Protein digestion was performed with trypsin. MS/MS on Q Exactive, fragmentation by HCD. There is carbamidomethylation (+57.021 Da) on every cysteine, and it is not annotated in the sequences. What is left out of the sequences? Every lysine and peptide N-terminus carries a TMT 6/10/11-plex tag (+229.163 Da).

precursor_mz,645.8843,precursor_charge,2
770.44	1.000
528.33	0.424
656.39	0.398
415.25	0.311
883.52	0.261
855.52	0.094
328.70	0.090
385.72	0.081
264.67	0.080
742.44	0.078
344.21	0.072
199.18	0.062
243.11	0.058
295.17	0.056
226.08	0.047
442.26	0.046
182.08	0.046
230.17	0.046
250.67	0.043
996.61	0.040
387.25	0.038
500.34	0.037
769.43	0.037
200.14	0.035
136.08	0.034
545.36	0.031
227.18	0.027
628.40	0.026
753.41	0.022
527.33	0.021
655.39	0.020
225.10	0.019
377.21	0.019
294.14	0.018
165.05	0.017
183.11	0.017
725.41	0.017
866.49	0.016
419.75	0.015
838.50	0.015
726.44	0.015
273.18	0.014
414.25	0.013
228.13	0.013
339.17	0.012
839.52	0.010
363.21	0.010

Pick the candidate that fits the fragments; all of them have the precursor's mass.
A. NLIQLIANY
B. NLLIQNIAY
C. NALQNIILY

Choice C, NALQNIILY.

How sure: 99%
Fragment assignments: imm Y = 136.08; y1 = 182.08; II-CO internal = 199.18; NI-CO internal = 200.14; II internal = 227.18; NI internal = 228.13; cleaved tag = 230.17; QN internal = 243.11; y2 = 295.17; b1 = 344.21; a2 = 387.25; b2 = 415.25; a3 = 500.34; b3 = 528.33; a4 = 628.40; b4 = 656.39; a5 = 742.44; b5-NH3 = 753.41; b5 = 770.44; a6 = 855.52; b6-NH3 = 866.49; b6 = 883.52; b7 = 996.61